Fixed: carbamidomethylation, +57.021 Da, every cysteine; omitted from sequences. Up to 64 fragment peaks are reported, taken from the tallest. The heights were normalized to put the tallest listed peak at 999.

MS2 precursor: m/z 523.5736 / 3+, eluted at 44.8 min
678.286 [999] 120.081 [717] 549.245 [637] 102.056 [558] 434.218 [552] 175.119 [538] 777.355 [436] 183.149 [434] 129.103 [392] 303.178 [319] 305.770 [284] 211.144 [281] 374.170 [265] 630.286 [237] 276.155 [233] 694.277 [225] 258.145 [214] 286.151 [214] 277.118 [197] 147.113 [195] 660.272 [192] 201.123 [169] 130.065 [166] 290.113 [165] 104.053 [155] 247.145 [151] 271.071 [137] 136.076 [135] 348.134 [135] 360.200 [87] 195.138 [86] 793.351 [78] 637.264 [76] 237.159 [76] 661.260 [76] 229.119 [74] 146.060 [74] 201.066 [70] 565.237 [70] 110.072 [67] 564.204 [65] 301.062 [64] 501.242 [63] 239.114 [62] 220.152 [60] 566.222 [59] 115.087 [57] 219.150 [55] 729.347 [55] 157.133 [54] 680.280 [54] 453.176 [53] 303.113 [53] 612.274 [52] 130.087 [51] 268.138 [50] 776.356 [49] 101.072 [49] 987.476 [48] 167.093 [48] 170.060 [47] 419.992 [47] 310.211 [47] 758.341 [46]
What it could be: {"SW[Oxidation]FEP[Oxidation]LVEDMQR": "75%"}
Measured neutral mass: 1567.699 Da
Labelled peaks: 101.072 [Imm-Q], 102.056 [Imm-E], 104.053 [Imm-M], 120.081 [Imm-F], 175.119 [y1], 201.123 [int VE-CO], 229.119 [int VE], 277.118 [int FE], 286.151 [y2-NH3], 290.113 [b2], 303.178 [y2], 434.218 [y3], 549.245 [y4], 566.222 [b4], 660.272 [y5-H2O], 661.260 [b5-H2O], 678.286 [y5], 777.355 [y6]

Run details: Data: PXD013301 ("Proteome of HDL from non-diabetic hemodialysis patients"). Origin (species): Homo sapiens. The study characterises the protein composition of HDL particles isolated from plasma of non-diabetic hemodialysis patients and compares it with HDL from healthy potential kidney donors. Label-free quantification identifies HDL proteins that are more or less abundant in hemodialysis patients. Sample details: material: HDL from plasma; clinical group: healthy control (potential kidney donor). Protease: trypsin. Acquisition instrument: Q Exactive.